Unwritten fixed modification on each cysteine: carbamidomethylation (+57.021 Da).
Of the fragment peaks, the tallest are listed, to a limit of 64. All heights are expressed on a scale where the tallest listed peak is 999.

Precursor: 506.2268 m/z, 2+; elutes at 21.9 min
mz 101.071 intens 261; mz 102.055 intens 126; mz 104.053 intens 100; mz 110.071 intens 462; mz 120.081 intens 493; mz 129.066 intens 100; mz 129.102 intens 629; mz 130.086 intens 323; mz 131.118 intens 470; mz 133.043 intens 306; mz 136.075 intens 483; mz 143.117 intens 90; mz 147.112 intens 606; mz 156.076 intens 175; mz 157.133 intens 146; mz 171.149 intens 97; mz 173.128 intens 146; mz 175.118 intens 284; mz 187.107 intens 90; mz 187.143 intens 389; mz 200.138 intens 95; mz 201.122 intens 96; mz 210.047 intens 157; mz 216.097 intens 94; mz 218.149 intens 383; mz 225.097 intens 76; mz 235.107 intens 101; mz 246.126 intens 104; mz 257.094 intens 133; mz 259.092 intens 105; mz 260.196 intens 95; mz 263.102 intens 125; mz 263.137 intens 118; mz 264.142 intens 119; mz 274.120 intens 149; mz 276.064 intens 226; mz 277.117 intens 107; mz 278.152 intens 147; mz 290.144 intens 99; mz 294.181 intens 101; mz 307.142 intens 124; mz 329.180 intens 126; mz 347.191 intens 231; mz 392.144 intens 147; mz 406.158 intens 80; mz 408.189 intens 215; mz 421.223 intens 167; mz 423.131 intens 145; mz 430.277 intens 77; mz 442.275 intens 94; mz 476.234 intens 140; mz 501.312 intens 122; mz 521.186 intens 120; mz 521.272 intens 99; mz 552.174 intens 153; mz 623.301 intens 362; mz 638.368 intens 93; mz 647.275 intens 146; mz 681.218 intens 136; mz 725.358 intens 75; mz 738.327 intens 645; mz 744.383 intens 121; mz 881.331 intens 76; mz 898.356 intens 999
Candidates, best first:
1. ICDFEEAK, 99%
Formula: C43H66N10O16S
Explained intensity: 50%
Backbone bonds with an ion: 7 of 7
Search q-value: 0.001
From protein: Serine/threonine-protein phosphatase (LOC116299393, A0A6P8ID42)
Measured neutral mass: 1010.439 Da
Order taken from the database: none
Assigned peaks:
mz 101.071 intens 261 unassigned; mz 102.055 intens 126 Imm-E; mz 104.053 intens 100 unassigned; mz 110.071 intens 462 unassigned; mz 120.081 intens 493 Imm-F; mz 129.066 intens 100 unassigned; mz 129.102 intens 629 y1-H2O; mz 130.086 intens 323 y1-NH3; mz 131.118 intens 470 unassigned; mz 133.043 intens 306 Imm-C(cam); mz 136.075 intens 483 unassigned; mz 143.117 intens 90 unassigned; mz 147.112 intens 606 y1; mz 156.076 intens 175 unassigned; mz 157.133 intens 146 unassigned; mz 171.149 intens 97 unassigned; mz 173.128 intens 146 unassigned; mz 175.118 intens 284 unassigned; mz 187.107 intens 90 unassigned; mz 187.143 intens 389 unassigned; mz 200.138 intens 95 y2-H2O; mz 201.122 intens 96 y2-NH3; mz 210.047 intens 157 unassigned; mz 216.097 intens 94 unassigned; mz 218.149 intens 383 y2; mz 225.097 intens 76 unassigned; mz 235.107 intens 101 unassigned; mz 246.126 intens 104 a2; mz 257.094 intens 133 unassigned; mz 259.092 intens 105 unassigned; mz 260.196 intens 95 unassigned; mz 263.102 intens 125 unassigned; mz 263.137 intens 118 unassigned; mz 264.142 intens 119 unassigned; mz 274.120 intens 149 b2; mz 276.064 intens 226 unassigned; mz 277.117 intens 107 unassigned; mz 278.152 intens 147 unassigned; mz 290.144 intens 99 unassigned; mz 294.181 intens 101 unassigned; mz 307.142 intens 124 unassigned; mz 329.180 intens 126 y3-H2O; mz 347.191 intens 231 y3; mz 392.144 intens 147 internal DFE; mz 406.158 intens 80 internal FEE; mz 408.189 intens 215 unassigned; mz 421.223 intens 167 unassigned; mz 423.131 intens 145 internal CDF; mz 430.277 intens 77 unassigned; mz 442.275 intens 94 unassigned; mz 476.234 intens 140 y4; mz 501.312 intens 122 unassigned; mz 521.186 intens 120 internal DFEE; mz 521.272 intens 99 unassigned; mz 552.174 intens 153 internal CDFE; mz 623.301 intens 362 y5; mz 638.368 intens 93 unassigned; mz 647.275 intens 146 unassigned; mz 681.218 intens 136 unassigned; mz 725.358 intens 75 unassigned; mz 738.327 intens 645 y6; mz 744.383 intens 121 unassigned; mz 881.331 intens 76 y7-NH3; mz 898.356 intens 999 y7

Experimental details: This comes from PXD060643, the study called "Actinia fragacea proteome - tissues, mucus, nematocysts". Sample from Actinia fragacea. Recorded for this sample: extract: SDT buffer protein extract, trypsin digest. Digested with trypsin. Instrument: Q Exactive HF.